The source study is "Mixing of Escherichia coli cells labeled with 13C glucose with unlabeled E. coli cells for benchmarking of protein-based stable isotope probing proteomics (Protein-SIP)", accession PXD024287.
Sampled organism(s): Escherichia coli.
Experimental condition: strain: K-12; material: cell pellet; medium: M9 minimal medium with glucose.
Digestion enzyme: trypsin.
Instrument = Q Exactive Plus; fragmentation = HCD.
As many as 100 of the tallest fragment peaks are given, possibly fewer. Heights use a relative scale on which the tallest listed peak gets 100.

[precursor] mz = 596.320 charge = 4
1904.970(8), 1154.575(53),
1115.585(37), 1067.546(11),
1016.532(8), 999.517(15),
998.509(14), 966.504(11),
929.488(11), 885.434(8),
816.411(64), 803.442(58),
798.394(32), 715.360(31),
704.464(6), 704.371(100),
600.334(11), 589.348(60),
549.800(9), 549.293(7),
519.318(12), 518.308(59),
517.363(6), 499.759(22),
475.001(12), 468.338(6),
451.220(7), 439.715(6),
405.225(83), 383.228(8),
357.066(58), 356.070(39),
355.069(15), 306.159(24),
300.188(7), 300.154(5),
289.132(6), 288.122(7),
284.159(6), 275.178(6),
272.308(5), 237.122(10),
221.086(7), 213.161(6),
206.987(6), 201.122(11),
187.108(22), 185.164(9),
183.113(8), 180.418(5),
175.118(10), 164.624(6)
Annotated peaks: 175.12 is y1, 183.11 is internal IS-H2O, 185.16 is internal VI-CO, 187.11 is internal SV, 201.12 is internal IS, 213.16 is internal VI, 289.13 is y2-NH3, 300.15 is internal LAD, 300.19 is internal ISV, 306.16 is y2, 405.23 is y3, 451.22 is internal STYV, 499.76 is b10-H2O 2+, 518.31 is y4, 549.29 is b11-H2O 2+, 549.80 is b11-H2O 2+ isotope, 589.35 is y5, 600.33 is b6, 704.37 is y6, 715.36 is b7, 798.39 is b8-H2O, 803.44 is y7, 816.41 is b8, 929.49 is b9, 966.50 is y8, 998.51 is b10-H2O, 999.52 is b10-H2O isotope, 1016.53 is b10, 1067.55 is y9, 1115.59 is b11, 1154.58 is y10
Top hit: KGETLADTISVISTYVDAIVMR (0.99)
Molecular formula: C104H176N26O35S; Matched intensity: 77%; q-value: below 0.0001; Source protein: Aspartate carbamoyltransferase catalytic subunit (pyrB, P0A788); Organism: Escherichia coli; Neutral mass: 2381.251 Da; Order not fixed by the main ion series: K1-A6